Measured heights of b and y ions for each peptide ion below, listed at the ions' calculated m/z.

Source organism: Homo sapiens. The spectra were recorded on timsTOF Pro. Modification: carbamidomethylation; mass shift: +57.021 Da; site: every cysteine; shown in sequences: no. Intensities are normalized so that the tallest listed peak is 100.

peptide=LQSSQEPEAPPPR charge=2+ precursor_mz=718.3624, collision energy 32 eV
242.150,42 [b_2] 329.182,42 [b_3] 369.224,53 [y_3] 416.214,40 [b_4] 466.277,96 [y_4] 537.314,56 [y_5] 544.273,100 [b_5] 673.315,29 [b_6] 763.410,40 [y_7] 892.452,60 [y_8]
899.411,63 [b_8] 970.448,67 [b_9] 1020.511,47 [y_9] 1067.500,35 [b_10] 1107.543,37 [y_10] 1164.553,49 [b_11] 1194.575,55 [y_11]

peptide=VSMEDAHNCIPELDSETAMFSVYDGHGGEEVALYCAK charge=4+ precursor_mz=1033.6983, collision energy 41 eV
447.191,41 [b_4] 522.697,42 [b_9++] 541.244,27 [y_4] 579.239,81 [b_10++] 627.766,56 [b_11++] 633.255,33 [b_6] 654.328,19 [y_5] 692.287,76 [b_12++] 725.365,48 [y_6] 748.829,33 [b_13++]
806.343,49 [b_14++] 834.870,65 [y_15++] 849.859,49 [b_15++] 884.357,31 [b_8] 884.404,78 [y_16++] 914.380,39 [b_16++] 927.920,44 [y_17++] 964.904,50 [b_17++] 1000.422,33 [b_18++] 1001.454,50 [y_18++]
1044.387,17 [b_9] 1065.943,53 [b_19++] 1066.974,100 [y_19++] 1102.493,32 [y_20++] 1139.477,33 [b_20++] 1153.017,29 [y_21++] 1157.471,59 [b_10] 1182.993,57 [b_21++] 1217.538,24 [y_22++] 1261.054,53 [y_23++]
1318.568,42 [y_24++] 1383.567,42 [b_12] 1488.157,21 [y_27++]

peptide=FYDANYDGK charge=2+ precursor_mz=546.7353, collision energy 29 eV
319.161,82 [y_3] 596.267,59 [y_5] 667.305,98 [y_6] 782.332,87 [y_7] 945.395,100 [y_8]

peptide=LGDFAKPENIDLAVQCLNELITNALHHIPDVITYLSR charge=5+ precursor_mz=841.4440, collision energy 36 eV
286.140,50 [b_3] 433.208,33 [b_4] 486.743,29 [b_9++] 504.245,57 [b_5] 532.293,54 [y_9++] 538.298,34 [y_4] 543.285,41 [b_10++] 600.798,100 [b_11++] 632.340,31 [b_6] 639.346,33 [y_5]
657.340,37 [b_12++] 692.859,83 [b_13++] 725.894,68 [y_12++] 752.430,32 [y_6] 817.954,46 [y_14++] 851.499,29 [y_7] 858.436,33 [b_8] 874.976,25 [y_15++] 886.438,74 [b_16++] 925.500,40 [y_16++]
966.525,36 [y_8] 972.479,33 [b_9] 982.042,48 [y_17++] 1038.584,55 [y_18++] 1063.578,37 [y_9] 1064.523,41 [b_19++] 1103.105,34 [y_19++] 1160.126,27 [y_20++] 1176.662,30 [y_10] 1200.589,34 [b_11]
1216.668,20 [y_21++] 1228.130,27 [b_22++] 1313.721,49 [y_11] 1384.711,13 [b_13]

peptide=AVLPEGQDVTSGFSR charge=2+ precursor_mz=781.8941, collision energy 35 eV
262.151,100 [y_2] 284.197,75 [b_3] 510.292,43 [b_5] 553.273,71 [y_5] 567.314,67 [b_6] 654.321,54 [y_6] 695.372,67 [b_7] 753.389,89 [y_7] 810.399,89 [b_8] 868.416,82 [y_8]
996.474,82 [y_9] 1053.496,52 [y_10] 1182.539,57 [y_11] 1279.591,46 [y_12] 1392.675,29 [y_13]

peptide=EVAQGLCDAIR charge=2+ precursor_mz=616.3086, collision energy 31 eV
300.155,89 [b_3] 485.235,37 [b_5] 598.320,36 [b_6] 747.382,100 [y_6] 804.403,57 [y_7] 932.462,65 [y_8] 944.414,42 [b_9] 1003.499,19 [y_9]

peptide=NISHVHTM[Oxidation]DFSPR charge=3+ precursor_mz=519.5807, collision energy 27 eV
272.172,29 [y_2] 359.204,48 [y_3] 395.204,57 [b_7++] 435.195,40 [y_7++] 503.724,48 [y_8++] 506.272,29 [y_4] 526.235,49 [b_9++] 551.294,16 [b_5] 553.258,38 [y_9++] 621.299,51 [y_5]
621.788,30 [y_10++] 643.285,40 [b_11++] 665.304,100 [y_11++] 688.353,25 [b_6] 721.846,61 [y_12++] 768.334,9 [y_6] 869.382,25 [y_7] 1006.441,26 [y_8] 1105.510,25 [y_9]

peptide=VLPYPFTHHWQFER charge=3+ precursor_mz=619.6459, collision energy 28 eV
310.213,15 [b_3] 451.230,21 [y_3] 451.717,25 [y_6++] 478.255,3 [b_8++] 520.246,59 [y_7++] 570.770,20 [y_8++] 579.289,16 [y_4] 644.305,40 [y_9++] 692.831,98 [y_10++] 765.368,23 [y_5]
774.363,100 [y_11++] 822.889,42 [y_12++] 902.427,22 [y_6] 1039.486,8 [y_7] 1140.533,18 [y_8]

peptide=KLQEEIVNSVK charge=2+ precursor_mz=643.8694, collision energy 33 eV
242.186,100 [b_2] 246.181,99 [y_2] 333.213,52 [y_3] 370.245,58 [b_3] 447.256,33 [y_4] 499.287,60 [b_4] 546.325,70 [y_5] 628.330,58 [b_5] 659.409,68 [y_6] 741.414,60 [b_6]
788.451,31 [y_7] 840.483,40 [b_7] 917.494,52 [y_8] 954.525,46 [b_8] 1041.557,46 [b_9] 1045.552,71 [y_9] 1158.636,54 [y_10]

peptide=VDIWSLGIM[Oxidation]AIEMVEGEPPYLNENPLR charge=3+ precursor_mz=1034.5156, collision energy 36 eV
385.256,100 [y_3] 601.298,36 [b_5] 606.822,89 [y_10++] 699.854,60 [y_12++] 714.382,52 [b_6] 742.384,89 [y_6] 764.376,81 [y_13++] 855.468,86 [y_7] 1000.493,60 [y_17++] 1212.637,65 [y_10]
1215.644,71 [b_11]